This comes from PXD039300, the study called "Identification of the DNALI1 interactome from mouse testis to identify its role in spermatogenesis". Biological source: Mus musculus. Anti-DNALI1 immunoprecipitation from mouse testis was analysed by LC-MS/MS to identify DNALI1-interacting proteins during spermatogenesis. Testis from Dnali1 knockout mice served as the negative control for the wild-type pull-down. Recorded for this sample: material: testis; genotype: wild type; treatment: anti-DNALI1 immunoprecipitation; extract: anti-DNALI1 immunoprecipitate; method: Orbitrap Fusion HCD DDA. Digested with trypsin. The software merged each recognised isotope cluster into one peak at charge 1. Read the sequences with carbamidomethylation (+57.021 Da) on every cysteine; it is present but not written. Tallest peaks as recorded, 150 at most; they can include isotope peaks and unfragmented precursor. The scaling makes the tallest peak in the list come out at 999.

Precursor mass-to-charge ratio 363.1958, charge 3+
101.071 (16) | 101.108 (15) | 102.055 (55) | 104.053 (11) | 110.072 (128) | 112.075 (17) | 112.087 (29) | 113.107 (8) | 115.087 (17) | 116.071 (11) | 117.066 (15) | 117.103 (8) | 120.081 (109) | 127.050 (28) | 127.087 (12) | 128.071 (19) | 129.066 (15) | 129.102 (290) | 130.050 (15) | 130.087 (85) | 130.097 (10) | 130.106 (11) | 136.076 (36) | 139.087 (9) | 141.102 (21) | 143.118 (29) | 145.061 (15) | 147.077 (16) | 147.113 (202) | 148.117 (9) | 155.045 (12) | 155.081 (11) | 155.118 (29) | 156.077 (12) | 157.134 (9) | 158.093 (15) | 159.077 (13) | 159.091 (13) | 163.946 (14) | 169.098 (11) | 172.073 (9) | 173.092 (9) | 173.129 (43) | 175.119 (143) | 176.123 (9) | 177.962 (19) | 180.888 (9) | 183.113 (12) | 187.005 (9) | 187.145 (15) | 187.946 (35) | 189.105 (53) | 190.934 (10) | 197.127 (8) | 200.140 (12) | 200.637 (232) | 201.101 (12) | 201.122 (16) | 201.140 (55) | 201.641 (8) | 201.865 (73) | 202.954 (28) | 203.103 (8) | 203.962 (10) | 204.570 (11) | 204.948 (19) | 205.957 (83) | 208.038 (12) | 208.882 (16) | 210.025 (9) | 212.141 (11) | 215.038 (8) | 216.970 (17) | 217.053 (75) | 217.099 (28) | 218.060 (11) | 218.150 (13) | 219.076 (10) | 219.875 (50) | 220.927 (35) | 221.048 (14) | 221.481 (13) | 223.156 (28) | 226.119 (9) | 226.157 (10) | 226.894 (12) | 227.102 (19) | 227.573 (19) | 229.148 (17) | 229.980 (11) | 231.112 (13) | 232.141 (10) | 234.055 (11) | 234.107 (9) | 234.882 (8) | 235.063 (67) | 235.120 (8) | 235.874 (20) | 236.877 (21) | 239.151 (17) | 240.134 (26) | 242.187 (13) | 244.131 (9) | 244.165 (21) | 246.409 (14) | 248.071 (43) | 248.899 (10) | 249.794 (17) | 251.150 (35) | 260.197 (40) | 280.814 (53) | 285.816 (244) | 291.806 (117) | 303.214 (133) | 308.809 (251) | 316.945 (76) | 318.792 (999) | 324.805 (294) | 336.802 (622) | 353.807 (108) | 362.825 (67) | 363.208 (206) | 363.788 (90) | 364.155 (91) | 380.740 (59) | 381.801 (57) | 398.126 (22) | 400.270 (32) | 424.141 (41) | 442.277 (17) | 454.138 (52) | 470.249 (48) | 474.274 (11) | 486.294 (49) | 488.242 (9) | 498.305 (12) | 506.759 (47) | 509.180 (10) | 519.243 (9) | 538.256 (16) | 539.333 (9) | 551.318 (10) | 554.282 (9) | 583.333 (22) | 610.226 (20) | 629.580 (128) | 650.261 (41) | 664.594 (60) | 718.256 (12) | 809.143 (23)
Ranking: {"TTQIEDPRK": 0.30}
Observed mass: 1086.566 Da
Fragment annotation: 101.07: Q immonium; 101.11: K immonium; 102.06: E immonium; 112.09: R-NH3 immonium; 129.10: y1-H2O; 130.09: y1-NH3; 147.11: y1; 148.12: y1 isotope; 200.64: y3++; 201.14: y3++ isotope; 201.64: y3++ 2nd isotope; 203.10: b2; 303.21: y2; 400.27: y3